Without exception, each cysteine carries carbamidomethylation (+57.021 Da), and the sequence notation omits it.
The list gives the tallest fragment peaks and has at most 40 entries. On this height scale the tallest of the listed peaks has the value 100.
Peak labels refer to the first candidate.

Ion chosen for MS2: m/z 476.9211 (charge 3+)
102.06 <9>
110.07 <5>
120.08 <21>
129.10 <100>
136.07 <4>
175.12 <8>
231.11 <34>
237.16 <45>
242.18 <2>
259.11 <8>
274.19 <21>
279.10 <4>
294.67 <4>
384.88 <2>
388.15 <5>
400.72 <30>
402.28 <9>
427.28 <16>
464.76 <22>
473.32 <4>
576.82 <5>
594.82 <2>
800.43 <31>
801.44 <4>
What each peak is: 175.12: y(1) +R | 274.19: y(2) +V | 402.28: y(3) +K | 473.32: y(4) +A | 237.16: y(4)^2 | 294.67: y(5)^2 +D | 800.43: y(7) +PD | 400.72: y(7)^2 | 464.76: y(8)^2 +K | 259.11: b(2) +[Gln->pyro-Glu]-QF | 388.15: b(3) +E | 576.82: y(10)-H2O^2 | 231.11: a(2) | 242.18: int. LK | 102.06: immonium E | 120.08: immonium F
Likeliest peptide: [Gln->pyro-Glu]-QFELKPDDAKVR (confidence 99%)
Elemental formula: C64H101N17O20; Monoisotopic mass: 1427.7409 Da; Mass error: +0.4 ppm; Bonds covered: 9 of 11; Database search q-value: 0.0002; Source protein: Trigger factor (tig, Q88KJ1); Residues: 356-367

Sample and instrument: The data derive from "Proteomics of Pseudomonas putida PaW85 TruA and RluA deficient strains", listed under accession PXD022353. The biological source of the sample is Pseudomonas putida KT2440. The sample: strain: PaW85 (KT2440 isogenic); material: whole cells; genotype: truA deletion; medium: M9 glucose + casamino acids; time: mid-log phase. Digestion of the proteins employed trypsin. The instrument in this experiment was LTQ Orbitrap XL.